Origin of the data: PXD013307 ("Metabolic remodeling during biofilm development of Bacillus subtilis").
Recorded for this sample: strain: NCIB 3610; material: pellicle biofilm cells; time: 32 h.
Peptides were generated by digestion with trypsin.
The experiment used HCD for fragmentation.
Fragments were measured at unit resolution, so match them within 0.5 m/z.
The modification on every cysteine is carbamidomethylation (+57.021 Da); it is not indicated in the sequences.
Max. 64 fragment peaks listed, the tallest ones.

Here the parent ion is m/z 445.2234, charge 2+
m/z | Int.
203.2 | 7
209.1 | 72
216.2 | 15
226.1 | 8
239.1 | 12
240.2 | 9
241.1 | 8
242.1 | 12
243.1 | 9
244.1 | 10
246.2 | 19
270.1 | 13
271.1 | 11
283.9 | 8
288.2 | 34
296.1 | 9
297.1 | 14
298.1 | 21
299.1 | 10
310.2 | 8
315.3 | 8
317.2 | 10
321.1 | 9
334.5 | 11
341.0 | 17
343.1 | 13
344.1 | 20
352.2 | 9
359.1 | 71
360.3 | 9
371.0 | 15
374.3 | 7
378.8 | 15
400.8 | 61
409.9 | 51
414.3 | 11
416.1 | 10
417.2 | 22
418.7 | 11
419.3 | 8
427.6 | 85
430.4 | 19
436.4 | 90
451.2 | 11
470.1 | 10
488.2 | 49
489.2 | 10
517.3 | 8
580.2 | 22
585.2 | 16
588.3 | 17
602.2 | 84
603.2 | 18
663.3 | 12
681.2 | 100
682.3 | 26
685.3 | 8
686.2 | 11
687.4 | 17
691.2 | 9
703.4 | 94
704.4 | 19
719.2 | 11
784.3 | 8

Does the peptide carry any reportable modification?
No.

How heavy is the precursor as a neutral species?
First m/z − 1.00728, then × 2: 888.432 Da.

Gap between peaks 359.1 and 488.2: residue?
Gap of 129.1 observed, consistent with residue mass 129.0 for glutamate (E).

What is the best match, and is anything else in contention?
DATNEAIR
Probability correct: 0.99

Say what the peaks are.
359.1 = y3, 488.2 = y4, 703.4 = y6, 685.3 = y6-H2O, 374.3 = a4, 270.1 = b3-H2O or y2-H2O, 288.2 = y2 or b3, 585.2 = b6-NH3 or y5-NH3, 602.2 = y5 or b6, 436.4 = p-H2O++, 360.3 = y3 13C, 489.2 = y4 13C, 704.4 = y6 13C

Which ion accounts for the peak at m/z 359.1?
m/z 359.1 = y3; the last 3 residues (AIR), charge 1+.